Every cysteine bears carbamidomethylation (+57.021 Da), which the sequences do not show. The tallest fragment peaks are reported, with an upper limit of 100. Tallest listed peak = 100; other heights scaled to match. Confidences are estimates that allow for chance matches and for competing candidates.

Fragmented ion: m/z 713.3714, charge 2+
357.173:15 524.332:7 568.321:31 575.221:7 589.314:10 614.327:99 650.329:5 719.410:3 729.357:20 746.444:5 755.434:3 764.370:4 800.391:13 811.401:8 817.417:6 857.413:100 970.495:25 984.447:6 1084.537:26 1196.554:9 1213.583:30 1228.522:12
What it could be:
  VLENLGADPS[Formyl]NIR | 0.85
Modified residues: formylation on S10; Molecular formula: C60H100N18O22; Precursor error: +1.6 ppm; Matched intensity: 73%; Bond coverage: 7 of 12; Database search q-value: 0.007; Precursor neutral mass: 1424.728 Da; Stretches of unproven order: V1-L2, P9-R13
Matched peaks: 614.327 -> y5; 729.357 -> y6; 800.391 -> y7; 857.413 -> y8; 970.495 -> y9; 1084.537 -> y10; 1213.583 -> y11; 1196.554 -> y11-NH3

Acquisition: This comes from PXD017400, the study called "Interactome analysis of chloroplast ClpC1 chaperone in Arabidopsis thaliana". The sample was prepared from Arabidopsis thaliana. Sample details: material: rosette leaf, StrepTactin affinity eluate. Digestion was done with trypsin. Measured on Q Exactive.